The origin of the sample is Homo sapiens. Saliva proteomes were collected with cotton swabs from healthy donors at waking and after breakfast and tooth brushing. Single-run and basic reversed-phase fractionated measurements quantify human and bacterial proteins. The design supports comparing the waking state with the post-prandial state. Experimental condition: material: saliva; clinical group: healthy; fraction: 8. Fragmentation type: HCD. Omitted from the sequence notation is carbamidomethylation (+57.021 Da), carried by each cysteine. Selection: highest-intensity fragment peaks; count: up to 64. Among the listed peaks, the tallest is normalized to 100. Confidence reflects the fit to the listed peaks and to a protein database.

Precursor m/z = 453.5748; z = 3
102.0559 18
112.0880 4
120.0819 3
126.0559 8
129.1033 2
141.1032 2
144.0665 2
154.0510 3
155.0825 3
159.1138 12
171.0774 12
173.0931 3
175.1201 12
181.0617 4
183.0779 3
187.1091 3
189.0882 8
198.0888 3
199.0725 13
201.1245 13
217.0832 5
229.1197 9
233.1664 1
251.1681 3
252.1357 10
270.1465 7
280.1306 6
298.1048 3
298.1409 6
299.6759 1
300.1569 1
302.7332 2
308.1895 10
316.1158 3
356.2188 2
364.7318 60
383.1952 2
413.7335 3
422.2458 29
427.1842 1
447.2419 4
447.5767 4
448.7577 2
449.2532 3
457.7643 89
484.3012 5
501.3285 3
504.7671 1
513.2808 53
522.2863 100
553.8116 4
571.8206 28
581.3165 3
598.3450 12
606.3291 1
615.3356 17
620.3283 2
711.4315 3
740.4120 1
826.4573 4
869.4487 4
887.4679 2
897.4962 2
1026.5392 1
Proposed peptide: Q(deam)SVEADINGLRR
Confidence: 99%
Elemental formula: C55H95N19O21
Calculated monoisotopic mass: 1357.6950 Da
Precursor error: +5.6 ppm
Share of listed intensity explained: 85%
Backbone bonds with an ion: 9 of 11
Measured neutral mass: 1357.703 Da
Marked peaks: y(9)²⁺ (522.2863), y(8)²⁺ (457.7643), y(6)²⁺ (364.7318), y(9)-H2O²⁺ (513.2808), y(7)²⁺ (422.2458), y(10)²⁺ (571.8206), a(1) (102.0559), y(11)²⁺ (615.3356), b(2)-H2O (199.0725), VE-CO internal (201.1245), SV-CO internal (159.1138), y(5)-NH3 (598.3450), y(1) (175.1201), y(5)²⁺ (308.1895), VE internal (229.1197), a(2) (189.0882), b(3)-H2O (298.1409), y(4)-NH3 (484.3012), b(2) (217.0832), imm(R-NH3) (112.0880), y(7)-NH3 (826.4573), EAD internal (316.1158), SV internal (187.1091), y(8)-NH3²⁺ (449.2532), y(6)-NH3 (711.4315), y(7)-NH3²⁺ (413.7335), EAD-H2O internal (298.1048), y(4) (501.3285), y(4)²⁺ (251.1681), y(8)-NH3 (897.4962), y(6)-NH3²⁺ (356.2188), y(8)-H2O²⁺ (448.7577), VEA internal (300.1569), y(5)-NH3²⁺ (299.6759), y(11)-H2O²⁺ (606.3291), b(4)-H2O (427.1842), y(9)-NH3 (1026.5392)